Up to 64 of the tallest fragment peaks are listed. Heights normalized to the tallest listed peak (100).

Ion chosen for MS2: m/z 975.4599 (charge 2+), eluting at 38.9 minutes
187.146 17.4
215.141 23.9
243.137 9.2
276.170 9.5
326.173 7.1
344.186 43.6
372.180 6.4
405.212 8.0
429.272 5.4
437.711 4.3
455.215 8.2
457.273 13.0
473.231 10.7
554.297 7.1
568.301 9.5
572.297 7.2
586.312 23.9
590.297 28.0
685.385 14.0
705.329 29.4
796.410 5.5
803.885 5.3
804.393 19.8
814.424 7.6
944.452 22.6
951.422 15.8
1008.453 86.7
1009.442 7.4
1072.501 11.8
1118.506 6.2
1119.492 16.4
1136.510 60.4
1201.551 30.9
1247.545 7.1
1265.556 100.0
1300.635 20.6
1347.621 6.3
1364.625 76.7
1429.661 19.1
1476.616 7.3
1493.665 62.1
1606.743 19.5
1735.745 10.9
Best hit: TLEIEVEQGM[Oxidation]VDGQETR
Conf.: very strong
Alternative assignments: n/a
Monoisotopic mass: 1948.9048 Da
Mass error: +0.2 ppm
Intensity explained: 91%
Bonds covered: 13 of 16
Protein's organism: Drosophila melanogaster
Measured neutral mass: 1948.905 Da
Fragment matches: 276.170 = y2, 405.212 = y3, 590.297 = y5, 705.329 = y6, 804.393 = y7, 951.422 = y8, 1008.453 = y9, 1136.510 = y10, 1265.556 = y11, 1364.625 = y12, 1493.665 = y13, 1606.743 = y14, 803.885 = y14++, 215.141 = b2, 344.186 = b3, 457.273 = b4, 586.312 = b5, 685.385 = b6, 814.424 = b7, 944.452 = y9-CH4SO, 1118.506 = y10-H2O, 1119.492 = y10-NH3, 1201.551 = y11-CH4SO, 1247.545 = y11-H2O, 1300.635 = y12-CH4SO, 1429.661 = y13-CH4SO, 326.173 = b3-H2O, 568.301 = b5-H2O, 796.410 = b7-H2O, 187.146 = a2, 429.272 = a4, 243.137 = internal-LE, 372.180 = internal-EIE

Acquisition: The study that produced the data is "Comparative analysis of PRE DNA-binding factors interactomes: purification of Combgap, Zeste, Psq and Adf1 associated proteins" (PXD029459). This sample is of Drosophila melanogaster origin. Sample conditions: strain: S2 cells; material: nuclear extract; extract: immunoprecipitation eluate. The protease used was trypsin. Measurements were performed with Orbitrap Fusion Lumos as the instrument.